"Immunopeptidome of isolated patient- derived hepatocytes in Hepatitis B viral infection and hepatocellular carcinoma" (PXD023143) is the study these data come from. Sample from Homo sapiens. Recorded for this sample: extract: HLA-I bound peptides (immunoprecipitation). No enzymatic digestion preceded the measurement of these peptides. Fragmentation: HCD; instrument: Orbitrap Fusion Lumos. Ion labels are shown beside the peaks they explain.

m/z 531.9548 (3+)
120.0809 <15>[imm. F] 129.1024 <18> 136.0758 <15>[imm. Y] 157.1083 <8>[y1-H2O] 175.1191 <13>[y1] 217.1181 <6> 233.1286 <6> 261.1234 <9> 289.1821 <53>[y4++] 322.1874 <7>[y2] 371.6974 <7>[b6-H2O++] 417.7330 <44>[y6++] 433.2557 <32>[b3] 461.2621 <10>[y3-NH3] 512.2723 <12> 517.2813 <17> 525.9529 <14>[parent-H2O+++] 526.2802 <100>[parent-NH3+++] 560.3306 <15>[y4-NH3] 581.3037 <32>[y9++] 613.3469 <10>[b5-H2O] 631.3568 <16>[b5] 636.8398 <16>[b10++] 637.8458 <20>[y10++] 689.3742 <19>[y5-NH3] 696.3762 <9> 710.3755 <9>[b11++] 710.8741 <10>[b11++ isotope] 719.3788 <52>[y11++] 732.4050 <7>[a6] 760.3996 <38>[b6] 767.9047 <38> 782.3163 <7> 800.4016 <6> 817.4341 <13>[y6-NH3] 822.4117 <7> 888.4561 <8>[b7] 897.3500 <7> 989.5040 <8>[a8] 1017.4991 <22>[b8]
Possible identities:
1. RYLPTEQEVRFR - 99%
Modifications: none; Chemical formula: C71H112N22O20; Theoretical neutral mass: 1592.8423 Da; Cleavages seen: 9 of 11; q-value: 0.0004; Source protein: FAD-dependent oxidoreductase domain-containing protein 2 (FOXRED2, Q8IWF2); Residues: 537-548; Protein's organism: Homo sapiens